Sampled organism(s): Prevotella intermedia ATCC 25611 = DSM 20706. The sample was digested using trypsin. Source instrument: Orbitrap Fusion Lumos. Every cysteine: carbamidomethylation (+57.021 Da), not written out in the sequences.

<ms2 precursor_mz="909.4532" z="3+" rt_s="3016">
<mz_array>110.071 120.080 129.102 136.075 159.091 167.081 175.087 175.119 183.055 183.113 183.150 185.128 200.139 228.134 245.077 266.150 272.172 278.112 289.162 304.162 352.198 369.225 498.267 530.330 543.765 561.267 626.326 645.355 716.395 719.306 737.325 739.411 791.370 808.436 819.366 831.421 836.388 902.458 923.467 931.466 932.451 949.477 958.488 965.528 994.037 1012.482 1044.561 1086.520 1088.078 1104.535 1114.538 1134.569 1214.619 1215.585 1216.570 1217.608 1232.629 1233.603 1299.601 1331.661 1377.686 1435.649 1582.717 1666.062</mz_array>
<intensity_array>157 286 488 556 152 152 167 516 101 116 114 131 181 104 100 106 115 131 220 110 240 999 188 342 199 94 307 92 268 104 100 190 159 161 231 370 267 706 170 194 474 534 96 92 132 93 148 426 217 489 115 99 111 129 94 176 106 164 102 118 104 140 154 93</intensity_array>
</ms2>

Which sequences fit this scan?
#1 QVEQDHVIPSVYNLW(ox)ADADLLER - strong, 90%

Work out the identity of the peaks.
175.119 -> y1; 304.162 -> y2; 530.330 -> y4; 645.355 -> y5; 716.395 -> y6; 831.421 -> y7; 902.458 -> y8; 1104.535 -> y9; 1217.608 -> y10; 1331.661 -> y11; 228.134 -> b2; 737.325 -> b6; 836.388 -> b7; 949.477 -> b8; 1232.629 -> b11; 1086.520 -> y9-H2O; 543.765 -> y9-H2O^2+; 719.306 -> b6-H2O; 819.366 -> b7-NH3; 931.466 -> b8-H2O; 932.451 -> b8-NH3; 1214.619 -> b11-H2O; 1377.686 -> b12-H2O; 200.139 -> a2; 278.112 -> internal-YN; 561.267 -> internal-PSVYN; 110.071 -> immonium H; 136.075 -> immonium Y; 159.091 -> immonium W

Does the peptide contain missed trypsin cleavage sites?
None present.